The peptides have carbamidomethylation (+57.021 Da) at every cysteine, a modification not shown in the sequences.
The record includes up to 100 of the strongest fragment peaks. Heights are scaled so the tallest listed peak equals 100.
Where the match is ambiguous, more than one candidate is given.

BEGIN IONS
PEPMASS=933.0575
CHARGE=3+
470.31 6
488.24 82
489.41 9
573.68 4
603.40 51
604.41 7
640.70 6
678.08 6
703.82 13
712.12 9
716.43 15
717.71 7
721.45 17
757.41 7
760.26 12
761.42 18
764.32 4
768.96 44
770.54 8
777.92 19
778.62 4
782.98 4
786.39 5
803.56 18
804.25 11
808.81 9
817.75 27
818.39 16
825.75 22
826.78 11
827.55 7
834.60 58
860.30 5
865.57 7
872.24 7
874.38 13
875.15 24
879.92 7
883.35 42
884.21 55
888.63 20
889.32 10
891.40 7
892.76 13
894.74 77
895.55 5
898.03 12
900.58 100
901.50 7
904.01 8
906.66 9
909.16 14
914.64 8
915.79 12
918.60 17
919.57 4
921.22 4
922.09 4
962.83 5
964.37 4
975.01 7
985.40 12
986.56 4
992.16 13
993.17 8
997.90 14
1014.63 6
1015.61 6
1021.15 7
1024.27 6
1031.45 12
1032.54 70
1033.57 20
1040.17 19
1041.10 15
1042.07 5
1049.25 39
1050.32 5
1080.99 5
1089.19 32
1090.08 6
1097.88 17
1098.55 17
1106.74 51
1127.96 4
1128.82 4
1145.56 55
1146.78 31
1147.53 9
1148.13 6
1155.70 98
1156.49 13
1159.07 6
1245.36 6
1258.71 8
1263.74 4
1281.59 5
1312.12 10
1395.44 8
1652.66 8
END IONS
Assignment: NGHGDFEDLS(+79.97)ENGSIINDSLDPTDR
Probability: 95%
Other contenders: none
PTMs: phosphorylation on S10
Chemical formula: C111H170N33O50P
Monoisotopic mass: 2796.1512 Da
Precursor error: -0.2 ppm
Backbone bonds with an ion: 15 of 24
Observed mass: 2796.151 Da
Residues the ladder does not order: N1-D5, F6-E7, S10-E11, G13-S14, P22-D24
Peak annotations: 900.58 parent-98^3 | 1155.70 b21^2 | 488.24 y4 | 1032.54 y9 | 834.60 b16-98^2 | 1145.56 y10 | 1106.74 b21-98^2 | 603.40 y5 | 883.35 b16^2 | 1049.25 b20-98^2 | 1089.19 b20-18^2 | 1033.57 y9 isotope | 777.92 b15-98^2 | 803.56 y7 | 761.42 b14-18^2 | 721.45 b14-98^2 | 918.60 y8 | 1097.88 b20^2 | 716.43 y6 | 997.90 b18^2 | 874.38 b16-18^2 | 985.40 b9 | 898.03 y16-18^2 | 1312.12 b24^2 | 489.41 y4 isotope | 914.64 y17-98^2 | 1395.44 b12 | 1258.71 y11 | 770.54 b14^2 | 1652.66 b15 | 891.40 b17-98^2 | 872.24 b8 | 757.41 b7 | 1021.15 y18^2 | 604.41 y5 isotope | 470.31 y4-18 | 1159.07 y20^2 | 678.08 b13-98^2 | 1281.59 b11 | 786.39 y7-17 | 919.57 y8 isotope | 986.56 b9 isotope

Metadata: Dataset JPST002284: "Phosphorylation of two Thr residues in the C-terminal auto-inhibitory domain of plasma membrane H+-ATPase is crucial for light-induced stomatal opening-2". Sample source (organism): Arabidopsis thaliana. The sample: material: guard cell protoplasts; extract: phosphopeptide enrichment (HAMMOC titania). Protein digestion was performed with trypsin. What were the spectra measured on? LTQ Orbitrap. Expect fragment mass errors of up to 0.5 m/z.